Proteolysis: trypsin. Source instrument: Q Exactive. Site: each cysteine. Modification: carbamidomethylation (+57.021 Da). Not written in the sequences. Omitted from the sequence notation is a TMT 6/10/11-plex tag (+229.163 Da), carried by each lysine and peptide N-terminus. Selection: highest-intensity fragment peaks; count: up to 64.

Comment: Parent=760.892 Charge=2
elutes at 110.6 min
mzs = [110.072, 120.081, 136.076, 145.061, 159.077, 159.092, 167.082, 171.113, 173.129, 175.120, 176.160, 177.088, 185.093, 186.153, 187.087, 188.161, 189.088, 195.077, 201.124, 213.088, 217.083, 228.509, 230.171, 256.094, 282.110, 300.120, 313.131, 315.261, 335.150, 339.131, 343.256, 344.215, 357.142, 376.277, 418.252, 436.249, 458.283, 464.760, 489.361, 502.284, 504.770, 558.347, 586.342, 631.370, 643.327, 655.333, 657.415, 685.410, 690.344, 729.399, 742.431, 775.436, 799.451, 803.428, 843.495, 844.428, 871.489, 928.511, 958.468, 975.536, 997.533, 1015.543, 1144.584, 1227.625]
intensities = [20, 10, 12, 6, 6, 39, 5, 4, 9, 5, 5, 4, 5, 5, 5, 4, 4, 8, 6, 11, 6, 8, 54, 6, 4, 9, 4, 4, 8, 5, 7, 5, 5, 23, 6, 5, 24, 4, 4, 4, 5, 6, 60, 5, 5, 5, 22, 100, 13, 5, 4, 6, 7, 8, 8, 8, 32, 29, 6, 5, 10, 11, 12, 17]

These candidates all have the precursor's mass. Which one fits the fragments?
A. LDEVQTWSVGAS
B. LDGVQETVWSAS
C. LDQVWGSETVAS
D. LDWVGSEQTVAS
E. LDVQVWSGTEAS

LDQVWGSETVAS, choice C.

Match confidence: almost certain, 99%
Fragment ions:
int(GS) 145.061
y2-H2O 159.077
imm. W 159.092
int(VA) 171.113
int(TV-CO) 173.129
y2 177.088
int(SE-CO) 189.088
int(TV) 201.124
int(SE) 217.083
tag ion 230.171
a1 315.261
b1 343.256
b2 458.283
a3 558.347
b3 586.342
a4 657.415
b4 685.410
a5 843.495
b5 871.489
b6 928.511
b7-H2O 997.533
b7 1015.543
b8 1144.584
b9-H2O 1227.625